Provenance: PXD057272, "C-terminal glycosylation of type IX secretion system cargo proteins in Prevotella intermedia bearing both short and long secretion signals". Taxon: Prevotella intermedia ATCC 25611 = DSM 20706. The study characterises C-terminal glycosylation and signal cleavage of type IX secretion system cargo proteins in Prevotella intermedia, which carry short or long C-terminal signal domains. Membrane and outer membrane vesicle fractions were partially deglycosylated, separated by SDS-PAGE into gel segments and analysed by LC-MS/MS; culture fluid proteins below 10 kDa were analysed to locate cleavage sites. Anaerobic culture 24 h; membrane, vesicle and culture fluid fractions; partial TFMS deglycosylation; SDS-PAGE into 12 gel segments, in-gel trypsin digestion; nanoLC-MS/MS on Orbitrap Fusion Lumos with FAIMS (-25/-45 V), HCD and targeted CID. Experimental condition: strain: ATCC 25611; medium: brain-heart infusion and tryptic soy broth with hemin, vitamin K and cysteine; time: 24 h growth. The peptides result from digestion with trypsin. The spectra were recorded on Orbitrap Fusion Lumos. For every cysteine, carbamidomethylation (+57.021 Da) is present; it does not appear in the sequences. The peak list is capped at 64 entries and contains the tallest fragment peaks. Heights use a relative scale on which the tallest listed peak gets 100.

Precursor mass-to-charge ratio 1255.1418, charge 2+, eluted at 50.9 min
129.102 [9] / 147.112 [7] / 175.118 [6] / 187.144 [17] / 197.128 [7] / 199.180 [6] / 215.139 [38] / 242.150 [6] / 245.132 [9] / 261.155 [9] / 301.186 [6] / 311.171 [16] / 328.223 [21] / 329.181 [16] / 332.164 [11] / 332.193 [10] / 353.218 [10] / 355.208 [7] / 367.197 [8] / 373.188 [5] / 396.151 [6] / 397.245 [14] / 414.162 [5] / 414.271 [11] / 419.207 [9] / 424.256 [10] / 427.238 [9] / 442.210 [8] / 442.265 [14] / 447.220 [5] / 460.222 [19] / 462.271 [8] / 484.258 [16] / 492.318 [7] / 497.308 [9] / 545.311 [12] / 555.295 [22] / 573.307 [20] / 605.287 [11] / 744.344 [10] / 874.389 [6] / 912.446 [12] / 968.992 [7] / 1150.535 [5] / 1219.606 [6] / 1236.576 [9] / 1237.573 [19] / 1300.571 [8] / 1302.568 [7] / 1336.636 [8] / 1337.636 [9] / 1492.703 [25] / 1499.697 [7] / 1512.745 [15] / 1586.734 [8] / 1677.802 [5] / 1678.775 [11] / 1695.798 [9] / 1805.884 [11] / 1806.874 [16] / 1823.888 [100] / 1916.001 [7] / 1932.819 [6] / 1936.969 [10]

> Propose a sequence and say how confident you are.
LGASLMIPVDEFNRFTISADANK
Confidence in the match: high, 99%

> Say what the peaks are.
129.10 y1-H2O+, 147.11 y1+, 187.14 int. TI-CO, 197.13 int. PV, 215.14 int. TI, 242.15 b3+, 245.13 int. LM, 261.16 y2+, 301.19 a4+, 311.17 b4-H2O+, 329.18 b4+, 332.16 int. SLM, 332.19 y3+, 414.27 a5+, 424.26 b5-H2O+, 442.27 b5+, 447.22 y4+, 545.31 a6+, 555.30 b6-H2O+, 573.31 b6+, 605.29 y6+, 912.45 y16++, 968.99 y17++, 1219.61 y11-NH3+, 1512.75 y13+, 1805.88 y16-H2O+, 1806.87 y16-NH3+, 1823.89 y16+, 1936.97 y17+